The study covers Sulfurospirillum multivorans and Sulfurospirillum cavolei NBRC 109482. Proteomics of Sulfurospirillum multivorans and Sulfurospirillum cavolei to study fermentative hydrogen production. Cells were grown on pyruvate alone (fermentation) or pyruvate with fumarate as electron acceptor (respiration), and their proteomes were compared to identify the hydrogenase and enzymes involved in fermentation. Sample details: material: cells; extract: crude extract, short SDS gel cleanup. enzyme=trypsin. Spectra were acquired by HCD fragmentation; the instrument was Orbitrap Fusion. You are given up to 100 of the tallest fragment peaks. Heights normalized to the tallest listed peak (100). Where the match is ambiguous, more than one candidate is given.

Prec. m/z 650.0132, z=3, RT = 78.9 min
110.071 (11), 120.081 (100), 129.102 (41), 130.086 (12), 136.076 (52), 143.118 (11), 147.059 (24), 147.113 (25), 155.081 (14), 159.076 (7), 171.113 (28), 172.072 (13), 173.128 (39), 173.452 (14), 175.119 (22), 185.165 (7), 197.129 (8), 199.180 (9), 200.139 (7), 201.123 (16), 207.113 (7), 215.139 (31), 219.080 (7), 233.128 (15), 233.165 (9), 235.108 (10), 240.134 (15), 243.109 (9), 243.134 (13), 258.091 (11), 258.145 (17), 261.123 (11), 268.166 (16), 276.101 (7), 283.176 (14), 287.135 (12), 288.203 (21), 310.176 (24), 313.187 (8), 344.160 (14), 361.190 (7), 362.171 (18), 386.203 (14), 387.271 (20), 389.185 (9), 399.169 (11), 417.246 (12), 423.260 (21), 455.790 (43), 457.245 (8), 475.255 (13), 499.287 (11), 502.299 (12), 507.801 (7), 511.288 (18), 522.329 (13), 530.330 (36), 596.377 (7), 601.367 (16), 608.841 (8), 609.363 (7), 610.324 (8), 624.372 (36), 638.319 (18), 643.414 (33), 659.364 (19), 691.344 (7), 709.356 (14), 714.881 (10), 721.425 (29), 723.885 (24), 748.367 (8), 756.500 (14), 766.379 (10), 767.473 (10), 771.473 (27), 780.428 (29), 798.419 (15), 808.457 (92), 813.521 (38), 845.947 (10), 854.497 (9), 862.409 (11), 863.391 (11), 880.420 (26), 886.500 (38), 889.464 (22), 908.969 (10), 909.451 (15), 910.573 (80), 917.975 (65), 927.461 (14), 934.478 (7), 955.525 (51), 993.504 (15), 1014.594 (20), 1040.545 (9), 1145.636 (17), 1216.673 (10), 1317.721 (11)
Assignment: IGSMIETAMKDGLVDLVR
Match probability: 99%
Chemical formula: C83H146N22O27S2
Monoisotopic mass: 1947.0169 Da
Share of listed intensity explained: 27%
Backbone bonds with an ion: 15 of 17
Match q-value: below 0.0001
Protein: Dynamin-like domain-containing protein (SMUL_0553, A0AA86DXA7)
Protein positions: 601-618
Organism: Sulfurospirillum multivorans
Residues the ladder does not order: G12-L13, L16-V17
Peaks accounted for:
143.12: a2
171.11: b2
175.12: y1
240.13: b3-H2O
258.09: internal GSM-H2O
258.15: b3
276.10: internal GSM
361.19: a4
387.27: y3
389.19: b4
499.29: y9-NH3++
502.30: y4
507.80: y9++
601.37: y5
608.84: y11++
659.36: y12++
714.88: y13-H2O++
723.89: y13++
771.47: y7
780.43: y14++
845.95: y15++
886.50: y8
889.46: y16++
908.97: y17-H2O++
917.98: y17++
1014.59: y9
1145.64: y10
1216.67: y11
1317.72: y12
Likely also present: PYTLYAGNLFSAQVLYK/3 at m/z 650.01, with y1 147.11, b2 261.12, y2 310.18, b3 362.17, y3 423.26, b4 475.26, y4 522.33, b5 638.32, b6 709.36, y6 721.43, b7 766.38, y7 808.46, b8 880.42, y8 955.53, b9 993.50